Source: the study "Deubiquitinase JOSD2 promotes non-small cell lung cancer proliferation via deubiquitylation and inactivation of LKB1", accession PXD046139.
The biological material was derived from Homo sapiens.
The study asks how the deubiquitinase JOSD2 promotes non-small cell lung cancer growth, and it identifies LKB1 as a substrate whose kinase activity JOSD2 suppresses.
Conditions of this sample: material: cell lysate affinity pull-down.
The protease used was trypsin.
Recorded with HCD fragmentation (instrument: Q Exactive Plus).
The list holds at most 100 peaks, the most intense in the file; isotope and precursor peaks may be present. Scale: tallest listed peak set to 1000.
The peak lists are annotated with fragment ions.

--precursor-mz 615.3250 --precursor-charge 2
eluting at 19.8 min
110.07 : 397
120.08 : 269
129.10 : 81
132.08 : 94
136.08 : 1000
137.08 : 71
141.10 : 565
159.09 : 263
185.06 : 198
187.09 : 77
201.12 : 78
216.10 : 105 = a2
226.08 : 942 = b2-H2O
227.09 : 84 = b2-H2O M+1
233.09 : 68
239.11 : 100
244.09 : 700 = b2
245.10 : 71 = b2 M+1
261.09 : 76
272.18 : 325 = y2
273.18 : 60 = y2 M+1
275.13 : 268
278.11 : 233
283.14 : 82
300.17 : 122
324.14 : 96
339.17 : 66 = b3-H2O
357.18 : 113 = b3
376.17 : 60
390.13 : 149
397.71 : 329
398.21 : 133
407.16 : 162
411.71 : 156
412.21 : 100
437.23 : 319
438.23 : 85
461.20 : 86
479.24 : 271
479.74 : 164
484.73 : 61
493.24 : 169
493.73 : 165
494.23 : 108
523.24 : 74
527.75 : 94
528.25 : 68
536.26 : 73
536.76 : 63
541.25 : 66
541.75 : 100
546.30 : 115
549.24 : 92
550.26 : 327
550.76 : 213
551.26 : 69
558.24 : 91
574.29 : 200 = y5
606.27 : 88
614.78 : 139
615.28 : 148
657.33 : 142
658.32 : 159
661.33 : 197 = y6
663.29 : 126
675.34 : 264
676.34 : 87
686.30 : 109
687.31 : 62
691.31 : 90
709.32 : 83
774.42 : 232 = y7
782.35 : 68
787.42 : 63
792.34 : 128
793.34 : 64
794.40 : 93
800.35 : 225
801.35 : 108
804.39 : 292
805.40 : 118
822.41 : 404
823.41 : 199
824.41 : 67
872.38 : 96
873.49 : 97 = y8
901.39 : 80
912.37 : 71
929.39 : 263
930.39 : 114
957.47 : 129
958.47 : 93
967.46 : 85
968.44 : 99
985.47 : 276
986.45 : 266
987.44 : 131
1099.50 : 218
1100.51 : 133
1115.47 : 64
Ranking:
  ENLVISTSNPR, secure, 99%
PTMs: none
Mass error: -4.6 ppm
Protein match: Ankyrin repeat domain-containing protein 26 (ANKRD26, Q9UPS8)
Residues: 1629-1639
Organism: Homo sapiens
Measured neutral mass: 1228.635 Da